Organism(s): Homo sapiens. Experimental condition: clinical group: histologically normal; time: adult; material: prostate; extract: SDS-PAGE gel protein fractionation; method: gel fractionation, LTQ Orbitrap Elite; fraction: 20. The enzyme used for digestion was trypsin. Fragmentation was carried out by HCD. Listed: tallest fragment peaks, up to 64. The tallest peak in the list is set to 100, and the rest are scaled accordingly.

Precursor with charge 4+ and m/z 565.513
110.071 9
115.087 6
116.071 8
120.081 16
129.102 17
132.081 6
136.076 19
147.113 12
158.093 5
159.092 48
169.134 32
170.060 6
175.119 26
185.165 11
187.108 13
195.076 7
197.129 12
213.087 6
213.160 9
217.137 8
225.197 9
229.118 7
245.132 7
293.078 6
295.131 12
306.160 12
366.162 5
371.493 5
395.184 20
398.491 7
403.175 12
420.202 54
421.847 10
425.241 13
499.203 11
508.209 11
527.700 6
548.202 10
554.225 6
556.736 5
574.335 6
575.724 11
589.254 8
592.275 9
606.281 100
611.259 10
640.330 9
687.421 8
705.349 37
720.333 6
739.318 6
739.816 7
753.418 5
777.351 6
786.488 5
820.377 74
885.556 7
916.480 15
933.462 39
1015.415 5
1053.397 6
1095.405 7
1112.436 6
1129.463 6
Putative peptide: NPDSHGYDKDPVLDVWNMR selected as M+1, good, 90%
Modifications: none
Formula: C98H144N28O32S
Calculated mass: 2257.0222 Da
Bond coverage: 8 of 18
From protein: NADH dehydrogenase [ubiquinone] 1 beta subcomplex subunit 11, mitochondrial (NDUFB11, Q9NX14)
Organism: Homo sapiens
Neutral mass: 2258.023 Da (M+1 peak)
Order not shown by the fragments: N1-D10, P11-V12
Peak labels: [(110.071, "immonium H"), (136.076, "immonium Y"), (158.093, "y1-NH3"), (159.092, "immonium W"), (169.134, "int PV-CO"), (175.119, "y1"), (185.165, "int VL-CO"), (195.076, "b2-NH3"), (197.129, "int PV"), (213.087, "int PD"), (213.160, "int VL"), (229.118, "int LD"), (295.131, "y4-NH3^2+"), (306.160, "y2"), (403.175, "y3-NH3"), (420.202, "y3"), (425.241, "int DPVL"), (499.203, "b9-NH3^2+"), (589.254, "y4-NH3"), (606.281, "y4"), (705.349, "y5"), (777.351, "b14^2+"), (820.377, "y6"), (933.462, "y7"), (1112.436, "b10-NH3"), (1129.463, "b10")]